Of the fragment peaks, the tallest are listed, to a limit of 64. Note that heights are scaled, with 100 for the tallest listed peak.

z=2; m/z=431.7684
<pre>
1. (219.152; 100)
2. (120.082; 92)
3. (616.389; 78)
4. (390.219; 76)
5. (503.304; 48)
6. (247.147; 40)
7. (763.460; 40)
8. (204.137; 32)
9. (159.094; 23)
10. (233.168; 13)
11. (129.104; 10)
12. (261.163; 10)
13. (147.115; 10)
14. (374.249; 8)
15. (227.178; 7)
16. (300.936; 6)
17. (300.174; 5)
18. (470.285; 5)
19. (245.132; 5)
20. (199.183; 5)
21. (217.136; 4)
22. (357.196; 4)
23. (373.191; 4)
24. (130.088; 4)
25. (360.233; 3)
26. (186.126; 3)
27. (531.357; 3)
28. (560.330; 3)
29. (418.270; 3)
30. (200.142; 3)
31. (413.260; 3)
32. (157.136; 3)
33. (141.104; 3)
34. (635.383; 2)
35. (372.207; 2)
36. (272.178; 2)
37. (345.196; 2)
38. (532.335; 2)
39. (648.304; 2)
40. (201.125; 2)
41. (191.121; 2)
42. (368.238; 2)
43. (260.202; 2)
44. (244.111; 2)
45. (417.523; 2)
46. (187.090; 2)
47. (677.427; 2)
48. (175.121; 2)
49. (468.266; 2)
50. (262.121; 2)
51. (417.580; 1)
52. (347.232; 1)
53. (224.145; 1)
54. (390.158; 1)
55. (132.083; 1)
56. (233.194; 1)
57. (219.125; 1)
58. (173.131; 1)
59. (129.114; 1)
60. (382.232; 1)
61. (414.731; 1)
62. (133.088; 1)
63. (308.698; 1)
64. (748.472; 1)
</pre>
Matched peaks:
147.115,y1
204.137,y2
390.219,y3
503.304,y4
616.389,y5
308.698,y5++
763.460,y6
382.232,y6++
247.147,b2
360.233,b3
129.104,y1-H2O
130.088,y1-NH3
186.126,y2-H2O
372.207,y3-H2O
373.191,y3-NH3
219.152,a2
199.183,int. IL-CO
227.178,int. IL
233.168,int. FI-CO
244.111,int. WG
261.163,int. FI
272.178,int. LW-CO
300.174,int. LW
357.196,int. LWG
374.249,int. FIL
413.260,int. ILW
470.285,int. ILWG
560.330,int. FILW
120.082,Imm-F
159.094,Imm-W
Top candidate: VFILWGK
Estimated probability: 0.99
Formula: C45H67N9O8
Calculated mass: 861.5113 Da
Bonds covered: 6 of 6
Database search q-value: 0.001
Neutral mass: 861.522 Da
Stretches of unproven order: none

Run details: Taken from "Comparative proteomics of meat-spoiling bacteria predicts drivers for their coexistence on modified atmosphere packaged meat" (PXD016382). Protease for the digest: trypsin. Spectra were acquired by HCD fragmentation; the instrument was Q Exactive HF-X.